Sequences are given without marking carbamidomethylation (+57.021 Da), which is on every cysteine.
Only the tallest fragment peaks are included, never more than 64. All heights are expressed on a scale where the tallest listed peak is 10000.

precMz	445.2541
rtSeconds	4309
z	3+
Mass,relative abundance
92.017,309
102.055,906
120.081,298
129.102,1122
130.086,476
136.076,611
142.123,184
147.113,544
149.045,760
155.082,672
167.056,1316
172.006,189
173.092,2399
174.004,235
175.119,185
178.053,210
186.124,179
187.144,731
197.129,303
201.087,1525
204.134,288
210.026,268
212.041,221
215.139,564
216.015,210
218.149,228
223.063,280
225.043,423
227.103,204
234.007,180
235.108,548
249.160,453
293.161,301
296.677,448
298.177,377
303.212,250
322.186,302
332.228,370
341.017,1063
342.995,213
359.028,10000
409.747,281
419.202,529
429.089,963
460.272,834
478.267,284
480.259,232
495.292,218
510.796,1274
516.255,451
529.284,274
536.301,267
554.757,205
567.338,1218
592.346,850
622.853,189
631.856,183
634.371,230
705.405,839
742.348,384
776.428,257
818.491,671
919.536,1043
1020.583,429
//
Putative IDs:
1. AELTTLARPYAK | very high, 99%
Modified residues: none | Calculated monoisotopic mass: 1332.7402 Da | Intensity explained: 36% | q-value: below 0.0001 | Source protein: ATP synthase subunit delta (atpH, Q9HT17) | Order not shown by the fragments: P9-Y10
What each peak is: 102.055 (imm(E)), 129.102 (y1-H2O), 130.086 (y1-NH3), 136.076 (imm(Y)), 147.113 (y1), 173.092 (a2), 201.087 (b2), 218.149 (y2), 409.747 (y7++), 460.272 (y8++), 478.267 (y4), 510.796 (y9++), 567.338 (y10++), 622.853 (y11-H2O++), 631.856 (y11++), 634.371 (y5), 705.405 (y6), 818.491 (y7), 919.536 (y8), 1020.583 (y9)

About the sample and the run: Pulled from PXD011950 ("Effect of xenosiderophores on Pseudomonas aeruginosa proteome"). The sample under study is from Pseudomonas aeruginosa PAO1. The study asks how Pseudomonas aeruginosa changes its proteome when it senses siderophores made by other microbes (xenosiderophores). PAO1 was grown under iron starvation with or without different xenosiderophores, and cell lysates were analysed by shotgun proteomics in biological triplicates. Experimental condition: strain: PAO1; material: cell lysate; medium: iron-starvation medium. Enzyme: trypsin. The instrument in this experiment was Q Exactive.